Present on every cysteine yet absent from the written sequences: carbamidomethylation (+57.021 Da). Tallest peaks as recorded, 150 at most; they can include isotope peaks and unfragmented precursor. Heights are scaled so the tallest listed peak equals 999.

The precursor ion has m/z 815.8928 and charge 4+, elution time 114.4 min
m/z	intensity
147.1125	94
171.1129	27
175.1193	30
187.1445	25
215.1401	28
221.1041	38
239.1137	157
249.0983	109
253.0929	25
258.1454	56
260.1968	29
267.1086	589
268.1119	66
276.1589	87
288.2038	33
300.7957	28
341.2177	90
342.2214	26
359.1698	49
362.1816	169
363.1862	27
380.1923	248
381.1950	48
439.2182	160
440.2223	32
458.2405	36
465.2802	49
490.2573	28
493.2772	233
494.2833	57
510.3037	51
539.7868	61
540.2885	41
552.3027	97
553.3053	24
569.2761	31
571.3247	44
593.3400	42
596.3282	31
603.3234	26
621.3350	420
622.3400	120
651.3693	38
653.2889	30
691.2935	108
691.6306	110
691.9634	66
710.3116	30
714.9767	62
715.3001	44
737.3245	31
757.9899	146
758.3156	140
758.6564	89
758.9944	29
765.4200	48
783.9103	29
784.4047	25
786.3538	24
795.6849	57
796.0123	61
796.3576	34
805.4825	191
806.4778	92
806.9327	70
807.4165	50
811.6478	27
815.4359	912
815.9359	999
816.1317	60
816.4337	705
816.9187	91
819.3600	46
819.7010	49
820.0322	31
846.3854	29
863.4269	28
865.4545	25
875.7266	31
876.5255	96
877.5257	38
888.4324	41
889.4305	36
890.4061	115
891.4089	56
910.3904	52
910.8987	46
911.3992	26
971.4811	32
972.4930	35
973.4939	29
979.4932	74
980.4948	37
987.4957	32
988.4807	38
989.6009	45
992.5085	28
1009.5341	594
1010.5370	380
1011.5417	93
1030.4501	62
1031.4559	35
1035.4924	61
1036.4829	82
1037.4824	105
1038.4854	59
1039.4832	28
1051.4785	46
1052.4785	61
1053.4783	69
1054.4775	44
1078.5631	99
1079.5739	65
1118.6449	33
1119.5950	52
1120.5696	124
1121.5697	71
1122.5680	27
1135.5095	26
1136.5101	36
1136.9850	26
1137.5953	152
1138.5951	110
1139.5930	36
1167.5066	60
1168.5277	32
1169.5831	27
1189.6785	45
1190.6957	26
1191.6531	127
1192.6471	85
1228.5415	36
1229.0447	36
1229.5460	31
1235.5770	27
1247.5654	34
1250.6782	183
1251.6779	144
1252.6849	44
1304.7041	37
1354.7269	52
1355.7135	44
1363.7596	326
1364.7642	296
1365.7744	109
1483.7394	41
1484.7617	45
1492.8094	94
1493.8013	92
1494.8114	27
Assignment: (pyro)-QFRDEELEHHDTGLEHDAELAPAYTLLK [90%]
Monoisotopic mass: 3259.5422 Da | Cleavages seen: 12 of 27 | Neutral mass: 3259.542 Da
Ions assigned: y1 +K 147.1125, y2 +L 260.1968, y3++ +L 187.1445, y7 805.4825, y8 +A 876.5255, y9 +L 989.6009, y10 +E 1118.6449, y11 +A 1189.6785, y12 +D 1304.7041, b8 1030.4501, b9 +H 1167.5066, b15++ 910.3904, b17+++ +HD 691.2935, b18+++ +A 714.9767, b19+++ +E 757.9899, b20+++ +L 795.6849, b21++ +A 1228.5415, b21+++ 819.3600, b17+++ M+1 691.6306, b17+++ M+2 691.9634, b20+++ M+1 796.0123, b21+++ M+1 819.7010, b21+++ M+2 820.0322, y8 M+1 877.5257, b15++ M+1 910.8987, b15++ M+2 911.3992, b8 M+1 1031.4559, b21++ M+1 1229.0447, b21++ M+2 1229.5460
Likely also present: HELLQPFNVLYEK/2 at m/z 815.44, with b2 267.1086, b3 380.1923, y3 439.2182, b4 493.2772, y4 552.3027, b5 621.3350, y5 651.3693, b7 865.4545, b8 979.4932, y8 1009.5341, b9 1078.5631, y9 1137.5953, b10 1191.6531, y10 1250.6782, y11 1363.7596, y12 1492.8094

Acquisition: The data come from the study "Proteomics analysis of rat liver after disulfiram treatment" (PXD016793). The sample was sourced from Rattus norvegicus. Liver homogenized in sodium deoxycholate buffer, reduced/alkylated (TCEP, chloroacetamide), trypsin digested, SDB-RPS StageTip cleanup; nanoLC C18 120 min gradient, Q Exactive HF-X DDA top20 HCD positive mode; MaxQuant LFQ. The sample was digested using trypsin. Fragmentation by HCD.